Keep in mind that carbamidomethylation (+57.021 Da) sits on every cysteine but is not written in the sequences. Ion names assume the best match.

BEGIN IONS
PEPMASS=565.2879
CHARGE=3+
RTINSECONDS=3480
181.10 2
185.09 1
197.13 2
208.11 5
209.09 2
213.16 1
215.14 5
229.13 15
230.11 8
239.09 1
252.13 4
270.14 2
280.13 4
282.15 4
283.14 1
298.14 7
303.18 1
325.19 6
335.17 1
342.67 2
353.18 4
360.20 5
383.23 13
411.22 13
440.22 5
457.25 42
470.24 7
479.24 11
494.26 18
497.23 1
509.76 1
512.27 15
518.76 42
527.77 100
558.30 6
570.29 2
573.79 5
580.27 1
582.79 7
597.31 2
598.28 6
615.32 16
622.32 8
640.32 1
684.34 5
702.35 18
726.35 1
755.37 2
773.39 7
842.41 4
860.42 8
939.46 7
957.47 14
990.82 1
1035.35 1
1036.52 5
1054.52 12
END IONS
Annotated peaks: internal PS at 185.09; internal LT-H2O at 197.13; internal VL at 213.16; internal LT at 215.14; y4++ at 229.13; internal TQ at 230.11; a3+ at 270.14; b3-H2O+ at 280.13; internal PPS at 282.15; internal PGQ at 283.14; b3+ at 298.14; y2+ at 303.18; y7-H2O++ at 342.67; internal PPSA at 353.18; y3+ at 360.20; a4+ at 383.23; b4+ at 411.22; y4+ at 457.25; y10-H2O++ at 470.24; y10++ at 479.24; b5-H2O+ at 494.26; internal PPSASG at 497.23; b5+ at 512.27; y11-H2O++ at 518.76; y11++ at 527.77; y5+ at 558.30; y12-H2O++ at 582.79; y6-H2O+ at 597.31; y6+ at 615.32; b6-H2O+ at 622.32; y7-H2O+ at 684.34; y7+ at 702.35; y8+ at 773.39; y9-H2O+ at 842.41; y9+ at 860.42; y10-H2O+ at 939.46; y10+ at 957.47; y11-H2O+ at 1036.52; y11+ at 1054.52
Peptide call: (pyro)-QSVLTQPPSASGTPGQR
Est. probability: 99%
PTMs: cyclisation to pyroglutamate on the N-terminus; Molecular formula: C71H116N22O26; Monoisotopic mass: 1692.8431 Da; Precursor mass error: -0.7 ppm; Backbone bonds with an ion: 13 of 16; Order not shown by the fragments: Q1-V3, Q16-R17

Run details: The sample material stems from Homo sapiens. Sample details: material: cerebrospinal fluid microvesicles. Fragmentation | HCD.